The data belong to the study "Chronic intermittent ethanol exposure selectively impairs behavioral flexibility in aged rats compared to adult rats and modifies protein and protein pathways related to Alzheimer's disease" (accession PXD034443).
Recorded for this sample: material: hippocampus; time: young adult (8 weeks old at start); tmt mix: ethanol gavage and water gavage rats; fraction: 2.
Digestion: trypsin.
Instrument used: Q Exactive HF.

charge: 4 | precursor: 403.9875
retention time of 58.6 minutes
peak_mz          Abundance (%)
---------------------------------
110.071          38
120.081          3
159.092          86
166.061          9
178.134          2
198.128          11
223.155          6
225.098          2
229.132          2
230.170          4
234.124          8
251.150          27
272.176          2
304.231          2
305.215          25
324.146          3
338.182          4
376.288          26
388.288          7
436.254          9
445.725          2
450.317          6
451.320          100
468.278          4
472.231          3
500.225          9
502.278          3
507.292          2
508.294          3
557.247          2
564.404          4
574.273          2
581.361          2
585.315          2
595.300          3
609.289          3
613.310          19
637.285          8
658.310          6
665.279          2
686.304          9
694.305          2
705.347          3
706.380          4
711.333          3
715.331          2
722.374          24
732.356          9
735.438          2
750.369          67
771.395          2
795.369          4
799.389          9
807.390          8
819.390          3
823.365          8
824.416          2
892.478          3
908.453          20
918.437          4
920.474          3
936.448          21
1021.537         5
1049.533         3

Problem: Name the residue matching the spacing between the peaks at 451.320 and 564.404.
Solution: Peak-to-peak difference 113.084; matches leucine or isoleucine (L/I), residue mass 113.084.

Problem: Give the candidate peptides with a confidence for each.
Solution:
1. LHSFQHWLIK[TMTpro] [0.99]

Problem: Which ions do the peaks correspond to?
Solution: 110.071 H immonium; 120.081 F immonium; 159.092 W immonium; 223.155 a2; 225.098 HS internal; 234.124 b4-H2O^2; 251.150 b2; 305.215 whole tag; 324.146 HW internal; 338.182 b3; 451.320 y1; 500.225 HSFQ internal; 564.404 y2; 585.315 a5; 595.300 b5-H2O; 613.310 b5; 722.374 a6; 732.356 b6-H2O; 750.369 b6; 908.453 a7; 918.437 b7-H2O; 936.448 b7; 1021.537 a8; 1049.533 b8

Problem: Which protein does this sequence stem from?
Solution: ATP synthase F(0) complex subunit a (Mt-atp6, P05504), residues 42 to 51; it is shared, with other genes numbering 3.

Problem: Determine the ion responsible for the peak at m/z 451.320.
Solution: What appears at m/z 451.320 is y1, namely the last residue (K), charge 1+.